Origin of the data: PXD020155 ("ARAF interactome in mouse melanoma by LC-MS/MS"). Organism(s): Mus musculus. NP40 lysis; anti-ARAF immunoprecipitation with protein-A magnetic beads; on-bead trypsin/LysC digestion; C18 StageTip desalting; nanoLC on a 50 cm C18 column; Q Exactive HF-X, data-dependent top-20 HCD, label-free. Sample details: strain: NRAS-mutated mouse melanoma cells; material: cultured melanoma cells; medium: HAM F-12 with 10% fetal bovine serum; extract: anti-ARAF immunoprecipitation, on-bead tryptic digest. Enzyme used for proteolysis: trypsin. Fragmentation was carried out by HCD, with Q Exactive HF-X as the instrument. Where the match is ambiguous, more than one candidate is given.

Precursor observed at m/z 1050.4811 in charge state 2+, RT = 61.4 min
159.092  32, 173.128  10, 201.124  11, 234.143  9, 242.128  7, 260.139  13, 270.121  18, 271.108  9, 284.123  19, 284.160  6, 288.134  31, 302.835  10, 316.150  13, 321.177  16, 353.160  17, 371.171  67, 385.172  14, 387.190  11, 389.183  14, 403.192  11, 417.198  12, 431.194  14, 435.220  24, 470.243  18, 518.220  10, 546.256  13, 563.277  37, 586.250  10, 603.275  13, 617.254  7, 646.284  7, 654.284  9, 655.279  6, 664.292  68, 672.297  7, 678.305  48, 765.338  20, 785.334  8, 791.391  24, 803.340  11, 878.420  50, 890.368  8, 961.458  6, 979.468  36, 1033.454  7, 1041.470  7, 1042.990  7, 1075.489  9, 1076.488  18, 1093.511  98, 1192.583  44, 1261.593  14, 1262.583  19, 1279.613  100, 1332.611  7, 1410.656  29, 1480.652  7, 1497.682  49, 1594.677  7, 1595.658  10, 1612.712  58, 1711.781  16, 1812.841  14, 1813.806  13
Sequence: WTTVDSMSVNTSLDQNSSK [very strong]
Modified residues: none; Chemical formula: C86H138N24O35S; Calculated mass: 2098.9477 Da; Error: -0.0 ppm; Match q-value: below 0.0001; From protein: Trinucleotide repeat-containing gene 6A protein (Tnrc6a, Q3UHK8); Residues: 1473-1491; Neutral mass: 2098.948 Da
Matched peaks: 159.092 imm(W); 173.128 int TV-CO; 201.124 int TV; 234.143 y_2; 260.139 a_2; 270.121 b_2-H2O; 288.134 b_2; 316.150 int TVD; 321.177 y_3; 371.171 b_3-H2O; 389.183 b_3; 417.198 int TTVD; 435.220 y_4; 470.243 b_4-H2O; 546.256 y_5-NH3; 563.277 y_5; 603.275 b_5; 672.297 b_6-H2O; 678.305 y_6; 791.391 y_7; 803.340 b_7-H2O; 878.420 y_8; 890.368 b_8-H2O; 961.458 y_9-H2O; 979.468 y_9; 1041.470 parent-H2O^2; 1076.488 y_10-NH3; 1093.511 y_10; 1192.583 y_11; 1261.593 y_12-H2O; 1262.583 y_12-NH3; 1279.613 y_12; 1410.656 y_13; 1480.652 y_14-NH3; 1497.682 y_14; 1612.712 y_15; 1711.781 y_16; 1812.841 y_17